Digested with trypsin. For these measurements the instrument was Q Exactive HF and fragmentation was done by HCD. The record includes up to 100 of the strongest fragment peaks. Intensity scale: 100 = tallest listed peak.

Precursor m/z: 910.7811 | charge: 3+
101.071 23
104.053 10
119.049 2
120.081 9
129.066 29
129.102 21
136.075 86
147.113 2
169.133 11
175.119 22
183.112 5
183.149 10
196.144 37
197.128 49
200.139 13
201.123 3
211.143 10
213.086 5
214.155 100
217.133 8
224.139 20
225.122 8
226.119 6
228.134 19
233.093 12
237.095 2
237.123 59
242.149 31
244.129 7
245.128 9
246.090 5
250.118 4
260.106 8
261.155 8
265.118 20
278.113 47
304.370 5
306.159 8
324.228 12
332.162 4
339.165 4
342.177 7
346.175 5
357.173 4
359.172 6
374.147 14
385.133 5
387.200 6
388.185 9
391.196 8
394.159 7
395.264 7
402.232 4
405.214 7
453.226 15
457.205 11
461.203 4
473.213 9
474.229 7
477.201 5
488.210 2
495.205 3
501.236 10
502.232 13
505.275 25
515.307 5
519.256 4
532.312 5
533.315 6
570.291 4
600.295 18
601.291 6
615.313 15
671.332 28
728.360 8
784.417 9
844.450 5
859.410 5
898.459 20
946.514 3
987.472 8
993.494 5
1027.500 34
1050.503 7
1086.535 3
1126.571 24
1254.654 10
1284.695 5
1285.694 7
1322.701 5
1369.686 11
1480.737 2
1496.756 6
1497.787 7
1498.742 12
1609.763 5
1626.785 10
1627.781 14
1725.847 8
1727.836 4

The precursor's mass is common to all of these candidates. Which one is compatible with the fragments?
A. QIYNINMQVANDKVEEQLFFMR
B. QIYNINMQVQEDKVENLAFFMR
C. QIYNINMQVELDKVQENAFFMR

Option B.

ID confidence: almost certain
Ions assigned:
175.119 y1 +R
306.159 y2 +M
453.226 y3 +F
600.295 y4 +F
671.332 y5 +A
784.417 y6 +L
898.459 y7 +N
1027.500 y8 +E
1126.571 y9 +V
1254.654 y10 +K
1369.686 y11 +D
1498.742 y12 +E
1626.785 y13 +Q
1725.847 y14 +V
242.149 b2 +QI
405.214 b3 +Y
519.256 b4 +N
1480.737 y12-H2O
1609.763 y13-NH3
224.139 b2-H2O
225.122 b2-NH3
387.200 b3-H2O
388.185 b3-NH3
502.232 b4-NH3
615.313 b5-NH3
859.410 b7-H2O
987.472 b8-H2O
1086.535 b9-H2O
101.071 a1
214.155 a2
200.139 int. NI-CO
228.134 int. NI
244.129 int. DK
246.090 int. NM
250.118 int. YN-CO
260.106 int. MQ
278.113 int. YN
339.165 int. VQE-H2O
342.177 int. NIN
357.173 int. VQE
359.172 int. INM
374.147 int. NMQ
391.196 int. IYN
473.213 int. NINM
104.053 immonium M
120.081 immonium F
136.075 immonium Y
1627.781 y13+i